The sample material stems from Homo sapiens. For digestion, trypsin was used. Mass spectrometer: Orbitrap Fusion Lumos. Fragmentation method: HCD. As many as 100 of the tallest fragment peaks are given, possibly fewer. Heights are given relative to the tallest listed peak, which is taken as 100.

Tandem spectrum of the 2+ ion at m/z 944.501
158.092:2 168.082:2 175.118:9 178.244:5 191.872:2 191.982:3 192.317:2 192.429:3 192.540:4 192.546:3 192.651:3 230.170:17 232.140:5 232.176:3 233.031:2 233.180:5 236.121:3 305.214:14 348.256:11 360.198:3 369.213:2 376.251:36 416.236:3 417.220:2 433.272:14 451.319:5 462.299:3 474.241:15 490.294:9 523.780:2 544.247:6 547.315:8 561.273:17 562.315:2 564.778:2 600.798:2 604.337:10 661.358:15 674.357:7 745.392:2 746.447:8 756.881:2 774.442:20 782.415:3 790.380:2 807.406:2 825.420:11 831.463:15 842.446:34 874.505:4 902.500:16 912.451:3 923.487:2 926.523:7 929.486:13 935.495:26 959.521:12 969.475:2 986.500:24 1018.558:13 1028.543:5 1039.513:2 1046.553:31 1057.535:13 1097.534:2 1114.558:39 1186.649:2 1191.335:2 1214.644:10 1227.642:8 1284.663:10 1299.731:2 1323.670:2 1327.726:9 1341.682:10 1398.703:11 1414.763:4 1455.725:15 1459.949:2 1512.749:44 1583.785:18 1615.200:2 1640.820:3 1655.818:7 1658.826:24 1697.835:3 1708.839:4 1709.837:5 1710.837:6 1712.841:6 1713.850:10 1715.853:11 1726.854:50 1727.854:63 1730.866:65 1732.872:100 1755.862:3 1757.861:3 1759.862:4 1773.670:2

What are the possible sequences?
(tmtpro)-AGGGGGLGAGSPALSGGQGR
Reliability: 0.99
Other possibilities: -

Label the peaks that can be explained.
y1-NH3 at 158.092, y1 at 175.118, y2 at 232.140, cleaved tag at 305.214, a1 at 348.256, y3 at 360.198, int SPAL at 369.213, b1 at 376.251, y4 at 417.220, b2 at 433.272, a3 at 462.299, y5 at 474.241, b3 at 490.294, y6-NH3 at 544.247, b4 at 547.315, y6 at 561.273, b5 at 604.337, b6 at 661.358, y7 at 674.357, y8 at 745.392, a7 at 746.447, y19++ at 756.881, b7 at 774.442, y9-NH3 at 825.420, b8 at 831.463, y9 at 842.446, a9 at 874.505, b9 at 902.500, y10-NH3 at 912.451, y10 at 929.486, prec-H2O++ at 935.495, b10 at 959.521, y11-NH3 at 969.475, y11 at 986.500, a11 at 1018.558, b11-H2O at 1028.543, b11 at 1046.553, y12 at 1057.535, y13-NH3 at 1097.534, y13 at 1114.558, a13 at 1186.649, b13 at 1214.644, y14 at 1227.642, y15 at 1284.663, a14 at 1299.731, y16-H2O at 1323.670, b14 at 1327.726, y16 at 1341.682, y17 at 1398.703, b15 at 1414.763, y18 at 1455.725, y19 at 1512.749

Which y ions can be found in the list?
y1, y2, y3, y4, y5, y6, y7, y8, y9, y10, y11, y12, y13, y14, y15, y16, y17, y18 and y19.